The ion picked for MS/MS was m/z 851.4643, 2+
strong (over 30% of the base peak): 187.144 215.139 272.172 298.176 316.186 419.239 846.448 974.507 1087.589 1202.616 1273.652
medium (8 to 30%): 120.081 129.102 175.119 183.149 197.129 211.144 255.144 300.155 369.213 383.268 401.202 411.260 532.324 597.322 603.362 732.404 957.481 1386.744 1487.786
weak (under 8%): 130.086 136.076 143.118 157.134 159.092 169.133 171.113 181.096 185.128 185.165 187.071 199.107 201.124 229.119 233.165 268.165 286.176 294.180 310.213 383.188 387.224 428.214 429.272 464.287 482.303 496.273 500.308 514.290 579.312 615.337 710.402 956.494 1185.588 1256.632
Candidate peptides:
1) TLTLADLQNEALFPR: very strong
Modified residues: none
Error: +2.5 ppm
Stretches of unproven order: T1-L2
Explained peaks: a2 at 187.14, b2 at 215.14, y2 at 272.17, y10 at 1202.62, y11 at 1273.65, y3 at 419.24, b3-18 at 298.18, y8 at 974.51, y9 at 1087.59, y7 at 846.45, b3 at 316.19, y5 at 603.36, b4-18 at 411.26, y12 at 1386.74, y13 at 1487.79, immonium F at 120.08, y1 at 175.12, y4 at 532.32, TLAD internal at 401.20, y6 at 732.40, y2-17 at 255.14, b2-18 at 197.13, y8-17 at 957.48, LAD internal at 300.16, b6-18 at 597.32, TLA-18 internal at 268.17, TLA internal at 286.18, b6 at 615.34, LA internal at 185.13, y10-17 at 1185.59, LA-28 internal at 157.13, y8-18 at 956.49, DL internal at 229.12, DL-28 internal at 201.12, b7-18 at 710.40, y11-17 at 1256.63, b5 at 500.31, b4 at 429.27, ADLQ internal at 428.21, AD internal at 187.07

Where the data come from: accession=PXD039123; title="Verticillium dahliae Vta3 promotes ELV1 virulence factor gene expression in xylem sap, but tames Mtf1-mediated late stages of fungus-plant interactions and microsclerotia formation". This one is from Verticillium dahliae JR2. The sample: strain: JR2; material: mycelium; medium: potato dextrose medium; time: 5 days growth; extract: GFP-Trap pull-down eluate. The peptides come from proteins digested with trypsin. The peptides were measured on Q Exactive HF. The software merged each recognised isotope cluster into one peak at charge 1.